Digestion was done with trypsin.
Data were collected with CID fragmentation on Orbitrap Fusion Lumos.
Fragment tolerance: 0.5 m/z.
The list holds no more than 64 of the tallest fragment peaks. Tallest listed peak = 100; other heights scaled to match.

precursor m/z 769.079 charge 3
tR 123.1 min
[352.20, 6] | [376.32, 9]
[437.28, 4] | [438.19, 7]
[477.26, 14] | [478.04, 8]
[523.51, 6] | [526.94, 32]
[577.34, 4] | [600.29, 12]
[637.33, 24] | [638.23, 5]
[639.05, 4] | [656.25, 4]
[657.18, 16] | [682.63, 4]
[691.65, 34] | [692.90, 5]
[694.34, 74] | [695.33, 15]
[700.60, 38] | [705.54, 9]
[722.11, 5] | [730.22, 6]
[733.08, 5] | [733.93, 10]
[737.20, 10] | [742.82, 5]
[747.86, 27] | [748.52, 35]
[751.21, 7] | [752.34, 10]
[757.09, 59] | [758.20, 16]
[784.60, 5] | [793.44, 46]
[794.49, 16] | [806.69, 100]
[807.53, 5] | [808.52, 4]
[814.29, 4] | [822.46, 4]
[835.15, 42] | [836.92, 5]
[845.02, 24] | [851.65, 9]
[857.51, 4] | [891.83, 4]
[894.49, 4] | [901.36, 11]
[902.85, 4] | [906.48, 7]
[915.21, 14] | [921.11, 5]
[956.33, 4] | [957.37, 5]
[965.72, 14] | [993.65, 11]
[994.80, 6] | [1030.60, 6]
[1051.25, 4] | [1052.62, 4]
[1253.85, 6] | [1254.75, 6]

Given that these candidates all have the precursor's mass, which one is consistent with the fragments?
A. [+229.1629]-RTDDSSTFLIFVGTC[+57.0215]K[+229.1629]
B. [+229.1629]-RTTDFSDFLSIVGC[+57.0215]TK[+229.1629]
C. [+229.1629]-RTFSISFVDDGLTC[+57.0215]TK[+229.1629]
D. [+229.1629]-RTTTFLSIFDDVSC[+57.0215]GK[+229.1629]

Option B.

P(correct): 99%
Fragment assignments: 806.69 [b12^2], 694.34 [y4], 757.09 [b11^2], 793.44 [y5], 835.15 [b13^2], 700.60 [b10^2], 526.94 [b7^2], 747.86 [b11-H2O^2], 637.33 [y3], 794.49 [y5+i], 657.18 [b9^2], 695.33 [y4+i], 915.21 [b14^2], 965.72 [b15^2], 477.26 [y2], 600.29 [b8^2], 993.65 [y7], 376.32 [y1], 906.48 [y6], 352.20 [b4^2], 994.80 [y7+i], 638.23 [y3+i], 822.46 [a5], 1052.62 [b7]